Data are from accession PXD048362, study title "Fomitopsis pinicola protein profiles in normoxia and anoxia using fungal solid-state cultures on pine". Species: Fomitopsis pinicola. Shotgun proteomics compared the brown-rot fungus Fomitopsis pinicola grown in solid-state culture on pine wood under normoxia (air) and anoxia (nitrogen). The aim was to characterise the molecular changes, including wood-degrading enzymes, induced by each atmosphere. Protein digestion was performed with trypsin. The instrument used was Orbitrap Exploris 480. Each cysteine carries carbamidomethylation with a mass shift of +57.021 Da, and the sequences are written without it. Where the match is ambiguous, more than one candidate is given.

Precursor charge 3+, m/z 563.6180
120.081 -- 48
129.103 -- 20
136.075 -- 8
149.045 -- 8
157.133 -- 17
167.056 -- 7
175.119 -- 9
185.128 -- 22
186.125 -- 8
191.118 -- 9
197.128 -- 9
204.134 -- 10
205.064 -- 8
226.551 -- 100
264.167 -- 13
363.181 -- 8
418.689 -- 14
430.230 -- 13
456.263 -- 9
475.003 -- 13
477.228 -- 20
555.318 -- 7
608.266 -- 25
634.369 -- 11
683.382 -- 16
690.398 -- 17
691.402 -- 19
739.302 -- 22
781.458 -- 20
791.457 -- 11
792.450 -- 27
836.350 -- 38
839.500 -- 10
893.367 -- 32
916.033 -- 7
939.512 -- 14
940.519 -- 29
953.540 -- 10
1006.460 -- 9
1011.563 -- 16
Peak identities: 175.119: y1 | 186.125: b2 | 363.181: y3 | 418.689: y7^2+ | 456.263: b5 | 477.228: y4 | 555.318: b6 | 608.266: y5 | 683.382: b7 | 739.302: y6 | 836.350: y7 | 893.367: y8 | 1006.460: y9
Candidate: GKGVNVQLGPMMNMGR
Match probability: 99%
Other contenders: n/a
Modifications: none
Calculated mass: 1687.8320 Da
Precursor mass error: +0.1 ppm
Share of listed intensity explained: 30%
Precursor neutral mass: 1687.832 Da